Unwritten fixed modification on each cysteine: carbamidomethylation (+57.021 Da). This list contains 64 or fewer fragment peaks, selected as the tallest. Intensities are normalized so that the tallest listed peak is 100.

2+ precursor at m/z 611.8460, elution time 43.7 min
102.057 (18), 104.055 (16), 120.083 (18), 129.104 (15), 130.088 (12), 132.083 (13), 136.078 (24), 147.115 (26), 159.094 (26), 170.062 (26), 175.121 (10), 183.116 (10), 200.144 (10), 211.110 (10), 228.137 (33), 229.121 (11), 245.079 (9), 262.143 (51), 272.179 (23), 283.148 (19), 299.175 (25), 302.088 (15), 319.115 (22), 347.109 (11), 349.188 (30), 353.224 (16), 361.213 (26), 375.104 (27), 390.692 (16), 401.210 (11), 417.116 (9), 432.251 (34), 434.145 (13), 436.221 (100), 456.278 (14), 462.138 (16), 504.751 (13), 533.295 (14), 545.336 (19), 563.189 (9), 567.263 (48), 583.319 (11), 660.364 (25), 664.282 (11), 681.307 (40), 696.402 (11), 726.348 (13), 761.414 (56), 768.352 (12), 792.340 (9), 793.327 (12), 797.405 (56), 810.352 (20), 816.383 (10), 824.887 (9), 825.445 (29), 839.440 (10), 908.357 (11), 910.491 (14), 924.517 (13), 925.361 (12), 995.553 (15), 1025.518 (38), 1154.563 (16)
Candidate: LNAVELTYTAK, very strong, 99%
Chemical formula: C55H91N13O18 | Theoretical neutral mass: 1221.6605 Da | Matched intensity: 19% | Backbone bonds with an ion: 6 of 10 | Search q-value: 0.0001 | Protein: Elongation factor 4 (lepA, A0AAW9K4C0) | Species: Carnobacterium maltaromaticum | Observed mass: 1221.677 Da | Residues the ladder does not order: L1-N2, T7-A10
Assigned peaks:
102.057 → Imm-E
129.104 → y(1)-H2O
130.088 → y(1)-NH3
136.078 → Imm-Y
147.115 → y(1)
200.144 → a(2)
211.110 → b(2)-NH3
228.137 → b(2)
299.175 → b(3)
583.319 → y(5)
696.402 → y(6)
825.445 → y(7)
924.517 → y(8)
995.553 → y(9)

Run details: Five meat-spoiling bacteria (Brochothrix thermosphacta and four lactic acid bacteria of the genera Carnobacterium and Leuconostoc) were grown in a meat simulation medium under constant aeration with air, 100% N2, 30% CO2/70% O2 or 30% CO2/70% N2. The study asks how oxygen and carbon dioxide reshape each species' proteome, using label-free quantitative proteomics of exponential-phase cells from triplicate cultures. Recorded for this sample: material: bacterial cells; medium: meat simulation medium; time: exponential growth phase. Protease used: trypsin. Data were collected with HCD fragmentation on Q Exactive HF-X.